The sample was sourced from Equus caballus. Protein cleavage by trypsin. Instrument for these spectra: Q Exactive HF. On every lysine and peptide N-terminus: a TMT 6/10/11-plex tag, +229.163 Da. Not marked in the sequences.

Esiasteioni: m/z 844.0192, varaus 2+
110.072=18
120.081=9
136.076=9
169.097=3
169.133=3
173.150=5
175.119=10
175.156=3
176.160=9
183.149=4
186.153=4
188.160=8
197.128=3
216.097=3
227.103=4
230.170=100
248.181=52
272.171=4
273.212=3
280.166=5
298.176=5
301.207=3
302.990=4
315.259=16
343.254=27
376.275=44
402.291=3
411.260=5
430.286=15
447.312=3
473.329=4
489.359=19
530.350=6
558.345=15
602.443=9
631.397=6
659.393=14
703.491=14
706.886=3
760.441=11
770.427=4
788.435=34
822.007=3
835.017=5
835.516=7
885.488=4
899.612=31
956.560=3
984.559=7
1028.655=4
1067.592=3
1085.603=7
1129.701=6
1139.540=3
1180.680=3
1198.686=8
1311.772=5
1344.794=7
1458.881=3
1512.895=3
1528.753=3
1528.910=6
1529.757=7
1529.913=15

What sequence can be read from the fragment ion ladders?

The precursor is at m/z 844.0192, its charge is 2+, and its neutral mass is 1686.024 Da.

From the C-terminus, the y series, with water plus one proton (19.018) as its origin:
y1 376.275: +357.257 = K(+229.16)
y2 489.359: +113.084 = L/I
y3 602.443: +113.084 = L/I
y4 703.491: +101.048 = T
y6 899.612: +196.121 = a mass that would fit P + V
y7 1028.655: +129.043 = E
y8 1129.701: +101.046 = T
y10 1344.794: +215.093 = a mass that would fit N + T, or Q + S
Subtract the last y ion from the whole peptide (MH+): 342.24 = L/I with the terminal +229.16

Reading the b ions from the N-terminus, with a proton (1.007) as the start:
b1 343.254: +342.247 = L/I with the terminal +229.16
b2 430.286: +87.032 = S
b3 558.345: +128.059 = Q
b4 659.393: +101.048 = T
b5 788.435: +129.042 = E
b6 885.488: +97.053 = P
b7 984.559: +99.071 = V
b8 1085.603: +101.044 = T
b9 1198.686: +113.083 = L/I
b10 1311.772: +113.086 = L/I
Going from the last b ion to the whole peptide (MH+ minus water): 357.25 = K(+229.16)

Spectrum assigned to LSQTEPVTLIK (calc. 1686.033 Da). Telling L from I takes more than these masses.

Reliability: almost certain
Interpreted peaks: y1 +K 376.275, y2 +I 489.359, y3 +L 602.443, y4 +T 703.491, y6 +PV 899.612, y7 +E 1028.655, y8 +T 1129.701, y10 +SQ 1344.794, b1 +L 343.254, b2 +S 430.286, b3 +Q 558.345, b4 +T 659.393, b5 +E 788.435, b6 +P 885.488, b7 +V 984.559, b8 +T 1085.603, b9 +L 1198.686, b10 +I 1311.772, b5-18 770.427, b8-18 1067.592, b9-18 1180.680, a1 315.259, a2 402.291, a3 530.350, a4 631.397, a5 760.441, a7 956.560, prec-18^2+ 835.017, prec-17^2+ 835.516, int PV-28 169.133, int PV 197.128, int SQ 216.097, int EP 227.103, int PVT-18 280.166, int PVT 298.176, int PVTL 411.260, intact tag 230.170